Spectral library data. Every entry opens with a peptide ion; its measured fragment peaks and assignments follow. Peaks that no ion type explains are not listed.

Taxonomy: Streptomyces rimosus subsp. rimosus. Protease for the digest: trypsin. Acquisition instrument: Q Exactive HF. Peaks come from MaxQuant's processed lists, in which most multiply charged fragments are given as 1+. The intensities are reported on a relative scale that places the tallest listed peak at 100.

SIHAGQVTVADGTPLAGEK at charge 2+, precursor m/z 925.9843
129.1029 (9%) [y1-H2O]
130.0866 (5%) [y1-NH3]
147.1133 (8%) [y1]
173.1291 (8%) [a2]
186.0878 (6%) [internal-GQ]
201.1245 (5%) [b2]
209.1040 (18%) [internal-HA]
244.0921 (4%) [internal-ADG]
282.1807 (6%) [internal-PLA]
320.1732 (25%) [b3-H2O]
333.1776 (22%) [y3]
338.1829 (77%) [b3]
394.1841 (7%) [internal-HAGQ]
404.2151 (22%) [y4]
409.2204 (30%) [b4]
466.2422 (12%) [b5]
468.2464 (6%) [internal-PLAGE]
517.3003 (5%) [y5]
566.3060 (4%) [a6]
576.2883 (6%) [b6-H2O]
594.3010 (32%) [b6]
614.3527 (71%) [y6]
665.3785 (5%) [a7]
675.3558 (5%) [b7-H2O]
693.3708 (25%) [b7]
715.3952 (4%) [y7]
772.4214 (37%) [y8]
776.4142 (8%) [b8-H2O]
794.4134 (5%) [b8]
875.4786 (10%) [b9-H2O]
887.4489 (16%) [y9]
893.4950 (6%) [b9]
958.4860 (30%) [y10]
964.5219 (5%) [b10]
1057.5568 (15%) [y11]
1079.5519 (10%) [b11]
1158.6055 (45%) [y12]
1219.6119 (6%) [b13-H2O]
1237.6215 (15%) [b13]
1257.6783 (21%) [y13]
1385.7361 (4%) [y14]
1424.7299 (6%) [y15-H2O]
1442.7531 (45%) [y15]
1447.7546 (3%) [b15]
1513.7864 (37%) [y16]
1632.8322 (10%) [y17-H2O]
1650.8477 (64%) [y17]
1850.9631 (100%) [p]
Confidence: near certain

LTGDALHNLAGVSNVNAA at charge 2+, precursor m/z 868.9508
158.0929 (34%) [internal-NA-CO]
161.0916 (8%) [y2]
186.0879 (53%) [internal-NA]
186.1235 (13%) [internal-NV-CO]
187.0713 (8%) [internal-DA]
187.1448 (13%) [a2]
202.0828 (39%) [internal-SN]
214.1190 (31%) [internal-NV]
215.1395 (19%) [b2]
228.1359 (9%) [internal-NL]
254.1465 (8%) [b3-H2O]
275.1356 (22%) [y3]
285.1566 (9%) [internal-VNA]
301.1515 (22%) [internal-VSN]
357.1756 (13%) [y4-NH3]
387.1891 (7%) [b4]
415.1951 (8%) [internal-SNVN]
440.2157 (14%) [b5-H2O]
458.2278 (12%) [b5]
581.8196 (7%) [b12²⁺]
625.3387 (10%) [b13²⁺]
673.3453 (14%) [b14-H2O²⁺]
680.3716 (7%) [a7]
682.3561 (7%) [b14²⁺]
708.3716 (37%) [b7]
822.4133 (51%) [b8]
907.5023 (14%) [a9]
935.4956 (52%) [b9]
989.5189 (11%) [b10-NH3]
1006.5351 (73%) [b10]
1063.5573 (100%) [b11]
1134.6344 (33%) [a12]
1145.6097 (13%) [b12-NH3]
1162.6259 (70%) [b12]
1231.6444 (45%) [b13-H2O]
1249.6639 (13%) [b13]
1345.6813 (13%) [b14-H2O]
1363.6990 (37%) [b14]
1462.7653 (50%) [b15]
Confidence: near certain

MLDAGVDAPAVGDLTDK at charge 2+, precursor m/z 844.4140
129.1028 (100%) [y1-H2O]
130.0868 (7%) [y1-NH3]
147.1133 (14%) [y1]
169.0978 (6%) [internal-AP]
217.1376 (52%) [a2]
244.0933 (13%) [internal-DAG]
245.1328 (17%) [b2]
300.1560 (7%) [internal-LDA]
343.1628 (16%) [internal-DAGV]
360.1598 (44%) [b3]
363.1908 (8%) [y3]
440.2177 (10%) [internal-PAVGD]
476.2736 (16%) [y4]
488.2198 (9%) [b5]
648.3226 (37%) [y6]
747.3897 (17%) [y7]
818.4328 (12%) [y8]
915.4814 (86%) [y9]
986.5167 (37%) [y10]
1101.5458 (58%) [y11]
1200.6133 (12%) [y12]
1257.6396 (30%) [y13]
1328.6770 (11%) [y14]
1443.6978 (10%) [y15]
Confidence: near certain

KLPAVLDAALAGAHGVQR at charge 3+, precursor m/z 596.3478
175.1198 (61%) [y1]
197.1296 (23%) [b4-NH3²⁺]
242.1873 (16%) [b2]
268.1667 (62%) [internal-PAV]
459.2701 (30%) [y4]
496.2798 (25%) [internal-PAVLD]
689.3883 (19%) [y14²⁺]
724.3885 (92%) [y7]
773.4373 (15%) [y16²⁺]
795.4250 (100%) [y8]
879.5269 (20%) [b9]
908.5118 (48%) [y9]
1050.5830 (28%) [y11]
1165.6121 (61%) [y12]
1278.6974 (65%) [y13]
1545.8590 (44%) [y16]
Confidence: near certain

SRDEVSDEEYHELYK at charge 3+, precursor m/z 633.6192
136.0759 (49%) [Imm-Y]
147.1130 (29%) [y1]
203.0652 (5%) [internal-SD]
217.0823 (6%) [internal-DE-CO]
239.1147 (5%) [internal-HE-CO]
245.0772 (7%) [internal-DE]
249.0986 (31%) [internal-HE-H2O]
267.1092 (48%) [internal-HE]
301.1272 (6%) [internal-YH]
310.1768 (19%) [y2]
380.1937 (8%) [internal-HEL]
423.2601 (10%) [y3]
430.1711 (12%) [internal-EYH]
488.2110 (39%) [b4]
543.2576 (12%) [internal-YHEL]
552.3056 (18%) [y4]
559.2848 (8%) [a5]
587.2806 (28%) [b5]
656.2990 (9%) [b6-H2O]
689.3625 (48%) [y5]
706.3236 (5%) [y11²⁺]
789.3380 (75%) [b7]
852.4271 (37%) [y6]
918.3799 (34%) [b8]
963.4563 (9%) [y7-H2O]
981.4758 (7%) [y7]
1019.4230 (10%) [a9]
1047.4240 (48%) [b9]
1092.5011 (15%) [y8-H2O]
1110.5122 (8%) [y8]
1182.4926 (11%) [a10]
1210.4873 (40%) [b10]
1312.5681 (6%) [y10]
1319.5472 (17%) [a11]
1347.5533 (51%) [b11]
1448.5876 (15%) [a12]
1458.5780 (12%) [b12-H2O]
1476.5886 (100%) [b12]
1589.6729 (38%) [b13]
1898.8394 (50%) [p]
Confidence: near certain